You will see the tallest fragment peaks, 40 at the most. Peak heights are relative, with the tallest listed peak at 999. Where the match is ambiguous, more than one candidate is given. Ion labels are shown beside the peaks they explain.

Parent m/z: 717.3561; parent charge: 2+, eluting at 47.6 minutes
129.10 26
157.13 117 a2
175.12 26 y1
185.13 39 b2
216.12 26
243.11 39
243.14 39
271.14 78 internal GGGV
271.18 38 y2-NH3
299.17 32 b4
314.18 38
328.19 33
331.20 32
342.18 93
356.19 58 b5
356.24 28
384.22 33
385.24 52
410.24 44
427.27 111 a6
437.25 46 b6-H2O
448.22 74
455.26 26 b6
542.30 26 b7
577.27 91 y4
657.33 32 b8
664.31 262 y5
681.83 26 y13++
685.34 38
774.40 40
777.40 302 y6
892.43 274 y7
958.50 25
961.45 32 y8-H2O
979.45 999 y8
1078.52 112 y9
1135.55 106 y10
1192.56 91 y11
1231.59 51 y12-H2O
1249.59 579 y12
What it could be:
1. ALGGGVSDLSEC[Carbamidomethyl]LR [99%]
Mods: carbamidomethylation on C12
Molecular formula: C58H100N18O22S
Calculated monoisotopic mass: 1432.6980 Da
Mass error: -0.3 ppm
Observed mass: 1432.698 Da

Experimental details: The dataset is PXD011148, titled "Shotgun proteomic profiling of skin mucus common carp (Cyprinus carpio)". Species sampled: Cyprinus carpio. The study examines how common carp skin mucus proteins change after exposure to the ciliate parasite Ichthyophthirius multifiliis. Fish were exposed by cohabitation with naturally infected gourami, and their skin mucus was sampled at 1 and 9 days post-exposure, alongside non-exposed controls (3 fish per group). Recorded for this sample: material: skin mucus; treatment: non-exposed control; group: non-exposed control. Digest: trypsin. MS instrument: TripleTOF 5600.